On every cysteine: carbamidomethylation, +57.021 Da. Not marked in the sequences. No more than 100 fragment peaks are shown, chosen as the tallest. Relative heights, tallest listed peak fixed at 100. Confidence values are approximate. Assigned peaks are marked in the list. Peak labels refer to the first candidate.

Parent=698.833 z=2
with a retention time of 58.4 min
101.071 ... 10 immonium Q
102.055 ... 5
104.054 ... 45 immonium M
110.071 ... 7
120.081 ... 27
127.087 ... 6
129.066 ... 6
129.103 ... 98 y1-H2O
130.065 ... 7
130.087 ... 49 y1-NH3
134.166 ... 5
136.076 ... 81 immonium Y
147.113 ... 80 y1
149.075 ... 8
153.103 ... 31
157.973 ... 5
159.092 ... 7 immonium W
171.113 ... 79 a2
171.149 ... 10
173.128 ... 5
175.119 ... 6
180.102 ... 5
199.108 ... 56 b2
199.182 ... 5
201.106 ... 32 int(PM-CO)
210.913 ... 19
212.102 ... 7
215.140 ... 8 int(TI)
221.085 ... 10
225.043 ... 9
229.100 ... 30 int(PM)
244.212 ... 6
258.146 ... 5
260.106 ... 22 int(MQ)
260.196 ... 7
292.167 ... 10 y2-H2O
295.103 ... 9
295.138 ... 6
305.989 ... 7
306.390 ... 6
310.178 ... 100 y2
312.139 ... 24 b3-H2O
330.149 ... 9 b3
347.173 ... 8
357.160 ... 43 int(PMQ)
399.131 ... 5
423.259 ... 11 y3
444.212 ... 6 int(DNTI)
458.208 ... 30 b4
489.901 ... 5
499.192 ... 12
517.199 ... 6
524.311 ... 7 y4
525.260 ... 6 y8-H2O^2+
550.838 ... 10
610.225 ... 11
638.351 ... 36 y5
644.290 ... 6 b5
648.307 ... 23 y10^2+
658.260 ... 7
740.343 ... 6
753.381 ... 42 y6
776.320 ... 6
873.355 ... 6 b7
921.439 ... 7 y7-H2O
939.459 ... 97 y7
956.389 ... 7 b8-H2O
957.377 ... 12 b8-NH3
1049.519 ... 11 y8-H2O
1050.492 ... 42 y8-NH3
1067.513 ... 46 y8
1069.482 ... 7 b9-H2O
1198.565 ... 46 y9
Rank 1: TPMQWDNTIYK [99%]
Modifications: none
Backbone bonds with an ion: 10 of 10
Protein: Trehalose-6-phosphate hydrolase (treA, Q184S7)
Measured neutral mass: 1395.651 Da

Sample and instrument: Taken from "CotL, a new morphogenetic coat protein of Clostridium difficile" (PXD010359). Species of origin: Clostridioides difficile 630. Sample details: strain: 630; material: spores; extract: total spore proteins, urea 8 M. Peptides were produced with trypsin as the protease. The peptide ions were fragmented by HCD; the mass spectrometer was Q Exactive HF.